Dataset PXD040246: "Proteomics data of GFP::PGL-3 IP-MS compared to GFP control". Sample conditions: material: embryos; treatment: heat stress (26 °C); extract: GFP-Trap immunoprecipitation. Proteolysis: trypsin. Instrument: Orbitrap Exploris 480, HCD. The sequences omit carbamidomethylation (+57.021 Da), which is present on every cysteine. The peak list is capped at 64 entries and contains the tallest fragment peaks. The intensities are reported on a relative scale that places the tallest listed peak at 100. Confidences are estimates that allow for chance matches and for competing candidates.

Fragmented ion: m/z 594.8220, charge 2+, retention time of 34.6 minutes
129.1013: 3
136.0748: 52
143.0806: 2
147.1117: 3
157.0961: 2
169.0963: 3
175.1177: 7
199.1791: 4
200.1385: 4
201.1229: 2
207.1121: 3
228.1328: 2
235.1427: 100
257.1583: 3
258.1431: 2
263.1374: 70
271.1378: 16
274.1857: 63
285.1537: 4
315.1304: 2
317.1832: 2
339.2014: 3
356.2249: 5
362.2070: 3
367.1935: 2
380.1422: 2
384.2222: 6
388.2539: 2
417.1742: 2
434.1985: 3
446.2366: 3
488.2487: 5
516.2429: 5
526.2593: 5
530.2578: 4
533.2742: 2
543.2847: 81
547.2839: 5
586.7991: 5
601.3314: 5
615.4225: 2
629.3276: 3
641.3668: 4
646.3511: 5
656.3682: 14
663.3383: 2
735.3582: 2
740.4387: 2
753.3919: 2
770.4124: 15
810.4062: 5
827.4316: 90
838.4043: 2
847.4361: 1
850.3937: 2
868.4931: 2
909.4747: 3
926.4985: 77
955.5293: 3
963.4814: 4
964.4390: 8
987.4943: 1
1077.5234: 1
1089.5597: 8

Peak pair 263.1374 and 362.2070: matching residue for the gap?
Gap of 99.0696 observed, consistent with residue mass 99.0684 for valine (V).

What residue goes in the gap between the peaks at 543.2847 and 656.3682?
Gap 113.0835: leucine or isoleucine (L/I), residue mass 113.0841.

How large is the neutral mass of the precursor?
Computed: 1187.629 Da. Method: (m/z − 1.00728) × 2.

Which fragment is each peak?
y1+ = 175.1177, y2+ = 274.1857, y4+ = 446.2366, y5+ = 543.2847, y6+ = 656.3682, y7+ = 770.4124, y8+ = 827.4316, y9+ = 926.4985, y10+ = 1089.5597, b2+ = 263.1374, b3+ = 362.2070, b6+ = 646.3511, y2-NH3+ = 257.1583, y5-NH3+ = 526.2593, y8-NH3+ = 810.4062, y9-NH3+ = 909.4747, b5-NH3+ = 516.2429, b6-NH3+ = 629.3276, a2+ = 235.1427, internal VG-CO = 129.1013, internal VG = 157.0961, internal NL-CO = 200.1385, internal NL = 228.1328, internal VGN = 271.1378, internal GNL = 285.1537, internal VGNL = 384.2222, internal YVGN = 434.1985, imm. Y = 136.0748

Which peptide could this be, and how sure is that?
- VYVGNLPGDVR: secure, 99%

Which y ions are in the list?
y1, y2, y4, y5, y6, y7, y8, y9 and y10.